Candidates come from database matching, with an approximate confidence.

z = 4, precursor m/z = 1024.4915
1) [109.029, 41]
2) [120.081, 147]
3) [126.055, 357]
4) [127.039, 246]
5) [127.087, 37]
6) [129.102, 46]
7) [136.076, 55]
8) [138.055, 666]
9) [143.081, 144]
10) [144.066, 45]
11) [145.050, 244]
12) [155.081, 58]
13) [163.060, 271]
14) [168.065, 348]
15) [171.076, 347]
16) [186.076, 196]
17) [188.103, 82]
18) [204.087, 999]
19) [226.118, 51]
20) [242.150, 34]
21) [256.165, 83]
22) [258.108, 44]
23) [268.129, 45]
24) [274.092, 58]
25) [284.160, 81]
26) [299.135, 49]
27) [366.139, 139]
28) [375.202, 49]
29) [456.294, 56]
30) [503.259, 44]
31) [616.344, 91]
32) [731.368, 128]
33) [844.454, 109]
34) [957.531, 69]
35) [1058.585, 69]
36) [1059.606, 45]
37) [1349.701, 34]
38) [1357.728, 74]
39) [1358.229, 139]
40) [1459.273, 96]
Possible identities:
- VSRIPQGTFSNLEN(HexNAc2Hex6)LTLLDLQNNK at M+2 0.90
Elemental formula: C170H282N36O79
Calculated monoisotopic mass: 4091.9156 Da
Cleavages seen: 8 of 23
Source protein: Keratocan (KERA, O60938)
Residues: 154-177
Species: Homo sapiens
Measured neutral mass: 4093.937 Da (M+2 peak)
Peak identities:
1) [109.029, 41] n/a
2) [120.081, 147] F immonium
3) [126.055, 357] n/a
4) [127.039, 246] n/a
5) [127.087, 37] n/a
6) [129.102, 46] y1-H2O
7) [136.076, 55] n/a
8) [138.055, 666] oxonium HexNAc fragment
9) [143.081, 144] n/a
10) [144.066, 45] oxonium HexNAc fragment
11) [145.050, 244] n/a
12) [155.081, 58] n/a
13) [163.060, 271] n/a
14) [168.065, 348] oxonium HexNAc-2H2O
15) [171.076, 347] n/a
16) [186.076, 196] oxonium HexNAc-H2O
17) [188.103, 82] y3++
18) [204.087, 999] oxonium HexNAc
19) [226.118, 51] internal-PQ
20) [242.150, 34] internal-LQ
21) [256.165, 83] n/a
22) [258.108, 44] n/a
23) [268.129, 45] n/a
24) [274.092, 58] n/a
25) [284.160, 81] n/a
26) [299.135, 49] n/a
27) [366.139, 139] oxonium HexHexNAc
28) [375.202, 49] y3
29) [456.294, 56] b4
30) [503.259, 44] y4
31) [616.344, 91] y5
32) [731.368, 128] y6
33) [844.454, 109] y7
34) [957.531, 69] y8
35) [1058.585, 69] y9
36) [1059.606, 45] n/a
37) [1349.701, 34] n/a
38) [1357.728, 74] Y0++
39) [1358.229, 139] Y0++ M+1
40) [1459.273, 96] Y1++

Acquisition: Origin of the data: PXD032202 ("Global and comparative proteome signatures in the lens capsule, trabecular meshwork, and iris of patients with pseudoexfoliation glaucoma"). Sample species: Homo sapiens. The sample: clinical group: pseudoexfoliation glaucoma. The peptides come from proteins digested with trypsin. MS instrument: Q Exactive | fragmentation: HCD.